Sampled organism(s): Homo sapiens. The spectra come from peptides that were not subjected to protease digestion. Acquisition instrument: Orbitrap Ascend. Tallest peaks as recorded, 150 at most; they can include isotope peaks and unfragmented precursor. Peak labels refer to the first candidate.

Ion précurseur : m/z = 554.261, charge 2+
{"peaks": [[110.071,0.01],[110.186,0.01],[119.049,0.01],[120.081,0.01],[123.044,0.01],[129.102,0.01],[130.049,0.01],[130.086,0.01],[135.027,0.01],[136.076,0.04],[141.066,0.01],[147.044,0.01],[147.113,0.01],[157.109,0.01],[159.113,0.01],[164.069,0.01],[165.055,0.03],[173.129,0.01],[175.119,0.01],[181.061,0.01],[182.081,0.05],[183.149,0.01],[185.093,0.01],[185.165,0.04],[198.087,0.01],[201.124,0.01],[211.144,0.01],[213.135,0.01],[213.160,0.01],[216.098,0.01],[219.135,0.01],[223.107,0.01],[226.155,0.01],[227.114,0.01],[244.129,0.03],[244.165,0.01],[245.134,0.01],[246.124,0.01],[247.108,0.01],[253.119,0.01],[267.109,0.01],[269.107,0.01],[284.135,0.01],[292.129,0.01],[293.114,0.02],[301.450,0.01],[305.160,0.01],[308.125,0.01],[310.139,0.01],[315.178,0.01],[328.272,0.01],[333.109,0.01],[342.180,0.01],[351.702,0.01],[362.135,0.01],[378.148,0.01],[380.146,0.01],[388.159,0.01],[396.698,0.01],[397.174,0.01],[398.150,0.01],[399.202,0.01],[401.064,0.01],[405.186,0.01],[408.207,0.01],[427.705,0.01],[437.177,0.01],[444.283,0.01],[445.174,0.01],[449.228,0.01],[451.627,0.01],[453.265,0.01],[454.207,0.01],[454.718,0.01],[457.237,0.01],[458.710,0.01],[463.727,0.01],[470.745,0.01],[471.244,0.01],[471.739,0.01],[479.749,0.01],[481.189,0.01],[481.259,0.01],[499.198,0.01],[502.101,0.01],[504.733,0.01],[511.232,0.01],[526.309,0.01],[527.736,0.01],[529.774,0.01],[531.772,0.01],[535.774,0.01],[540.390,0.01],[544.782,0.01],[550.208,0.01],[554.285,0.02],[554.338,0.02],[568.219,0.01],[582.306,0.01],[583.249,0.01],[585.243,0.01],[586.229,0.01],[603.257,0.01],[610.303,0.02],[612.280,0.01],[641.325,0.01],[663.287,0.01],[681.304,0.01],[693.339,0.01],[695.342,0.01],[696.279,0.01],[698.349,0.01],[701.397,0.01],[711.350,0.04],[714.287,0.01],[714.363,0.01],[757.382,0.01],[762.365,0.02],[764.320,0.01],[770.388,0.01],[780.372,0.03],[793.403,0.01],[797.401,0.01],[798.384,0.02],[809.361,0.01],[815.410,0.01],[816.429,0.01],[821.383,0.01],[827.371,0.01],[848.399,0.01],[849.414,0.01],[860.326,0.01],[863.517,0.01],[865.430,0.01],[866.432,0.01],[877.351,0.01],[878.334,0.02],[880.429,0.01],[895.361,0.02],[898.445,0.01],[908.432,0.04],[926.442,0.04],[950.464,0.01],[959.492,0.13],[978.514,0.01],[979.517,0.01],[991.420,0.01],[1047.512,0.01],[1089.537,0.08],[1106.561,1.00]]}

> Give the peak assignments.
y1 +Y at 182.08, y2 +Q at 310.14, y3 +S at 397.17, y6 +HET at 764.32, y7 +M at 895.36, b2 +VI at 213.16, b4 +MH at 481.26, b5 +E at 610.30, b6 +T at 711.35, b7 +S at 798.38, b8 +Q at 926.44, b8(2+) at 463.73, y1-H2O at 164.07, y2-H2O at 292.13, y2-NH3 at 293.11, y3-NH3 at 380.15, y4-NH3 at 481.19, y7-H2O at 877.35, y7-NH3 at 878.33, y8-NH3 at 991.42, b6-H2O at 693.34, b7-H2O at 780.37, b8-H2O at 908.43, b8-H2O(2+) at 454.72, a2 at 185.17, a4 at 453.27, a5 at 582.31, a7 at 770.39, a8 at 898.45, internal-MHE at 398.15, internal-MHET at 499.20, internal-IMHE at 511.23, immonium H at 110.07, immonium Y at 136.08

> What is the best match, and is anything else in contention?
VIMHETSQY [0.99]

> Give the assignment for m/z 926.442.
The peak at m/z 926.442 is assigned to b8, which represents the first 8 residues (VIMHETSQ), charge 1+.